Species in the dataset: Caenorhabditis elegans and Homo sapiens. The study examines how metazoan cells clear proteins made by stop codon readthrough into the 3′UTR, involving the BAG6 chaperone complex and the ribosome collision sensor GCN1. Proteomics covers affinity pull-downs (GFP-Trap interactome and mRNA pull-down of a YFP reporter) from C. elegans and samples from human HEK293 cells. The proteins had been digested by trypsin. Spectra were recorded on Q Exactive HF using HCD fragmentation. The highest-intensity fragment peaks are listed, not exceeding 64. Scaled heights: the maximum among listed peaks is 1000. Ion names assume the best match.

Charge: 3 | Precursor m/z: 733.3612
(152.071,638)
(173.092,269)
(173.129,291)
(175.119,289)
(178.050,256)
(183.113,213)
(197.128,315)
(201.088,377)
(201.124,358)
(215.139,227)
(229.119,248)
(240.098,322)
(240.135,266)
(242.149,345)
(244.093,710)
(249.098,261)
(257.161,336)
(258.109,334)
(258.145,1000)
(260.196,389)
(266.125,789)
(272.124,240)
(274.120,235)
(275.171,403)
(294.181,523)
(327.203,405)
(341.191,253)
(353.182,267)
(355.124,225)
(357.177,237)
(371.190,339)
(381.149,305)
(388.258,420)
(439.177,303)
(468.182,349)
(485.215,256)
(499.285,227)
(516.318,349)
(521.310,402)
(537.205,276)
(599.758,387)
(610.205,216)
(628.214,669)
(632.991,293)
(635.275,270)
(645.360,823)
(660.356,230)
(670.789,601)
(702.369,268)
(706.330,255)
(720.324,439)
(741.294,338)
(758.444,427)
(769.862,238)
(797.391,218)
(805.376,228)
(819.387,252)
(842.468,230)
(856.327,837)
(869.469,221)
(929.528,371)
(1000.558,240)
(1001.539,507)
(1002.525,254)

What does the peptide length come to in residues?
It contains 19 residues.

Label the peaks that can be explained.
670.79 b11^2, 720.32 b12^2, 260.20 y2, 599.76 b9^2, 929.53 y9, 439.18 b3, 632.99 y17^3, 635.28 b10^2, 702.37 y13^2, 1000.56 y10, 769.86 b13^2, 274.12 a2, 660.36 y6, 805.38 b14^2

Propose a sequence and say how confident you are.
DWHQDLHEHAAVVAAEEIK
Confidence in the match: 99%
Other contenders: none